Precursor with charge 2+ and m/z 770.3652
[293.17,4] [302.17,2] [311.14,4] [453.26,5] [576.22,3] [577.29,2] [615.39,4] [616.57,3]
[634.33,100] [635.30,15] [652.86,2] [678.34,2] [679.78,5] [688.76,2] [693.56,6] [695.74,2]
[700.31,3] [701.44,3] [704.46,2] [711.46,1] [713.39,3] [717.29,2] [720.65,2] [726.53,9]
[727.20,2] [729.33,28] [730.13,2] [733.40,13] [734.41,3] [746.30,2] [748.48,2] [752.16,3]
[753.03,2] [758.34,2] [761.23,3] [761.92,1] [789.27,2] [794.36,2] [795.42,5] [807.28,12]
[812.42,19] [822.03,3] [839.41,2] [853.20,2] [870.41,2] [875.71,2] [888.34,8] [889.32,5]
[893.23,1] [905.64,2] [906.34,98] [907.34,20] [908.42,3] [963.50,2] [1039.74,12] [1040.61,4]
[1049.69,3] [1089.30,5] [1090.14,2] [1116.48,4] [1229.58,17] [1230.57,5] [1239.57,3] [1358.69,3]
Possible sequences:
1) AQFN[Deamidated]DTEVPLIEY (more likely than not, 75%)
2) AQ[Deamidated]FNDTEVPLIEY (less likely, 20%)
The site of the modification is ambiguous.
Species: Homo sapiens
Neutral mass: 1538.716 Da
Fragment assignments for the leading candidate: 311.14 (y2), 634.33 (y5), 733.40 (y6), 807.28 (b7), 906.34 (b8), 1116.48 (b10), 1229.58 (b11), 1358.69 (b12), 293.17 (y2-H2O), 789.27 (b7-H2O), 888.34 (b8-H2O), 635.30 (y5+i), 734.41 (y6+i), 907.34 (b8+i), 1230.57 (b11+i)

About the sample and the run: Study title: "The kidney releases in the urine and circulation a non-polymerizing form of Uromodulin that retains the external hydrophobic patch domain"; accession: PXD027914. Derived from Homo sapiens. Experimental condition: method: Orbitrap Fusion Lumos, chymotrypsin digest, CID. The digest was prepared with chymotrypsin. Fragment ions were generated by CID. Fragment tolerance: 0.5 m/z.